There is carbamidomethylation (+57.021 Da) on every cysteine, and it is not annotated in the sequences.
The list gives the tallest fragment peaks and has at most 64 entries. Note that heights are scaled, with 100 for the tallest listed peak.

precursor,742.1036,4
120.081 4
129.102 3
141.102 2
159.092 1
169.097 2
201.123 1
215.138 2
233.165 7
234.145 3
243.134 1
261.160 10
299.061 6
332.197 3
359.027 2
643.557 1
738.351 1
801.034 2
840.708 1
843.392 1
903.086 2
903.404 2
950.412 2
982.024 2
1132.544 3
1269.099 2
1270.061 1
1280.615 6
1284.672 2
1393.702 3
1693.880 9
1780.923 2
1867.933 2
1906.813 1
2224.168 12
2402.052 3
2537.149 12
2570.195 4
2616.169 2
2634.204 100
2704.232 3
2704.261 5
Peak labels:
| m/z | ion |
|---|---|
| 120.081 | Imm-F |
| 129.102 | y1-H2O |
| 141.102 | int(AP-CO) |
| 159.092 | Imm-W |
| 169.097 | int(AP) |
| 215.138 | int(EL-CO) |
| 233.165 | a2 |
| 234.145 | y2 |
| 243.134 | int(EL) |
| 261.160 | b2 |
| 332.197 | b3 |
| 950.412 | y8 |
| 2537.149 | y22 |
| 2570.195 | y23-CH4SO |
| 2634.204 | y23 |
Possible sequences:
- IFAPPNTSDMEAVWKEAKPDELM(+15.99)DSK (prob. 0.60)
Precursor neutral mass: 2964.385 Da

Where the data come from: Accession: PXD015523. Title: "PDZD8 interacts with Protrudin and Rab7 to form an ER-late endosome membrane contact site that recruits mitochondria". The specimen is from Homo sapiens. Conditions of this sample: strain: HCT116; material: cells; treatment: DSP crosslinking; extract: immunoprecipitation, on-bead tryptic digest. The protein sample was treated with trypsin for digestion. Instrument: Q Exactive Plus. Fragment peaks have been charge-reduced to 1+ wherever their charge could be determined.